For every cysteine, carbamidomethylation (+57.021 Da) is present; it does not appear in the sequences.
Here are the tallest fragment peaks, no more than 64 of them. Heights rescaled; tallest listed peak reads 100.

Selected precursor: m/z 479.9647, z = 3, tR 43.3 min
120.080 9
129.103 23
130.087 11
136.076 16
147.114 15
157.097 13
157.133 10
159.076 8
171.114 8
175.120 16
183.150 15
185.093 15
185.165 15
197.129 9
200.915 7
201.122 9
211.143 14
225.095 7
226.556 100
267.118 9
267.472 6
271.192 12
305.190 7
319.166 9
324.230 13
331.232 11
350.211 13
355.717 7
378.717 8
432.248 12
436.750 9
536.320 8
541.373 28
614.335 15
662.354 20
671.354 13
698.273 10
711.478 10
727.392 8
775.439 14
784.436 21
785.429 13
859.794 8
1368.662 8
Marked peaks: [(147.114, "y1"), (331.232, "y3"), (541.373, "y5"), (271.192, "y5²⁺"), (711.478, "y7"), (614.335, "b5"), (784.436, "b7"), (129.103, "y1-H2O"), (130.087, "y1-NH3"), (201.122, "y2-NH3"), (324.230, "internal LPI")]
Assignment: RKAEELGLPILAK
Probability correct: 0.99
Not ruled out: none close
Modified residues: none
Formula: C65H116N18O18
Precursor mass error: +0.5 ppm
Share of listed intensity explained: 27%
Bonds covered: 6 of 12
Order not fixed by the main ion series: R1-E5, P9-I10, L11-A12

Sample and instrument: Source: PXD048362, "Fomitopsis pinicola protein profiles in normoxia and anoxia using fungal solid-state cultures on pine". Species of origin: Fomitopsis pinicola. Digest: trypsin. Instrument: Orbitrap Exploris 480.